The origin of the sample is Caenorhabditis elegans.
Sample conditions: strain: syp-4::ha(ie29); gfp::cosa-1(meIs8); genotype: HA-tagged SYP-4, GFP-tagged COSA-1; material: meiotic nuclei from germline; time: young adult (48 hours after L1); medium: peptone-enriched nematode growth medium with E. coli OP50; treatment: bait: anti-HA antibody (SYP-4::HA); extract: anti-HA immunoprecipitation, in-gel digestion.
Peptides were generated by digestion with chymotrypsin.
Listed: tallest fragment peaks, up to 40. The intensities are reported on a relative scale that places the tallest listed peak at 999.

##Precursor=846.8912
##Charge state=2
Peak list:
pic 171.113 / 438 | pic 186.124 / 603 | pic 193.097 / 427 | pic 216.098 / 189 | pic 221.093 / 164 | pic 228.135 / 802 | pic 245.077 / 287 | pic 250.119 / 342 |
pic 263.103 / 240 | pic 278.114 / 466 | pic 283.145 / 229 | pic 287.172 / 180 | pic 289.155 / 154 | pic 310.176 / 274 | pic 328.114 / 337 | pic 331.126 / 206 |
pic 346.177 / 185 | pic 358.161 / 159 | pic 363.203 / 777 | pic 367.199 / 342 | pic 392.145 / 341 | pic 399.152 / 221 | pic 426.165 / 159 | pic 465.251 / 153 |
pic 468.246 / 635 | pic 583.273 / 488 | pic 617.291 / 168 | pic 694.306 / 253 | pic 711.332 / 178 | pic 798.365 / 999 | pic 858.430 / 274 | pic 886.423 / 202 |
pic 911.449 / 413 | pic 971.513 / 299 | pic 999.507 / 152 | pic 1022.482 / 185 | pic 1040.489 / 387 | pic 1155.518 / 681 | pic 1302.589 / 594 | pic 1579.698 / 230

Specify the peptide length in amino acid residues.
The peptide has 15 residues.

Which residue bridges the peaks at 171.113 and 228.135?
The peaks are 57.022 apart, matching glycine (G) with residue mass 57.021.

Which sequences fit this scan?
- IGGYFDEISQDTGKY [high]

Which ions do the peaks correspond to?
{"y(2)": 310.176, "y(3)": 367.199, "y(4)": 468.246, "y(5)": 583.273, "y(6)": 711.332, "y(7)": 798.365, "y(8)": 911.449, "y(9)": 1040.489, "y(10)": 1155.518, "y(11)": 1302.589, "y(14)": 1579.698, "b(2)": 171.113, "b(3)": 228.135, "y(6)-NH3": 694.306, "y(9)-H2O": 1022.482, "int(GK)": 186.124, "int(GY-CO)": 193.097, "int(SQ)": 216.098, "int(GY)": 221.093, "int(DE)": 245.077, "int(FD)": 263.103, "int(GGY)": 278.114, "int(TGK)": 287.172, "int(SQD)": 331.126, "int(DEI)": 358.161, "int(FDE)": 392.145, "int(YFD)": 426.165}

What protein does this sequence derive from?
Eukaryotic peptide chain release factor subunit 1 (erfa-1, O16520), residues 295 to 309.

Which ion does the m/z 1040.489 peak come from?
m/z 1040.489 represents y(9), namely the last 9 residues (EISQDTGKY), charge 1+.

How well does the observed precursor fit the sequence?
Theory gives m/z 846.8912; the error is then 0.0 ppm.